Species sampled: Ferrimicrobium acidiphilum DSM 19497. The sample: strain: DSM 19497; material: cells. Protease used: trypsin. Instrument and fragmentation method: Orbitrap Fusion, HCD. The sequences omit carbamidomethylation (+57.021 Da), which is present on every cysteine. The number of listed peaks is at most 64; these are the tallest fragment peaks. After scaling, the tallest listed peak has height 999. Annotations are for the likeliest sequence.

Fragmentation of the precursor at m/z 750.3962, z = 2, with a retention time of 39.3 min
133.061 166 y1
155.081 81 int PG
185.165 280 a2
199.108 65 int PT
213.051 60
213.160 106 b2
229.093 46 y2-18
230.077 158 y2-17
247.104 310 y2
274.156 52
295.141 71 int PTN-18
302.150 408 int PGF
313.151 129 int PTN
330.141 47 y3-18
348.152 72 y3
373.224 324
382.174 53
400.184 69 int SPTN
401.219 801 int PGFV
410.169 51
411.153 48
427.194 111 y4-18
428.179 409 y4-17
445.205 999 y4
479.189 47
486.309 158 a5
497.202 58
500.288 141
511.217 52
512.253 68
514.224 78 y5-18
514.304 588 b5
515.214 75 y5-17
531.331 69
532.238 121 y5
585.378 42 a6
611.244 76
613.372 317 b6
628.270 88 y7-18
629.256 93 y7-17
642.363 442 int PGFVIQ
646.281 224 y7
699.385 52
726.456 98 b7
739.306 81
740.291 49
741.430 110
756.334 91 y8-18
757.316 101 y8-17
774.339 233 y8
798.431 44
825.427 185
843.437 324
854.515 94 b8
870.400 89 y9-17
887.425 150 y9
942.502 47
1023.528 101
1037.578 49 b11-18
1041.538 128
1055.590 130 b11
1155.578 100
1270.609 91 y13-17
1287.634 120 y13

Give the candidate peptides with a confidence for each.
VIPGFVIQGGSPTNN (confident, 99%)

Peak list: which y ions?
y1, y2, y3, y4, y5, y7, y8, y9 and y13.

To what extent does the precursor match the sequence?
The m/z should be 750.3963 in theory, so the error is -0.1 ppm.

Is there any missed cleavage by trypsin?
The peptide contains none.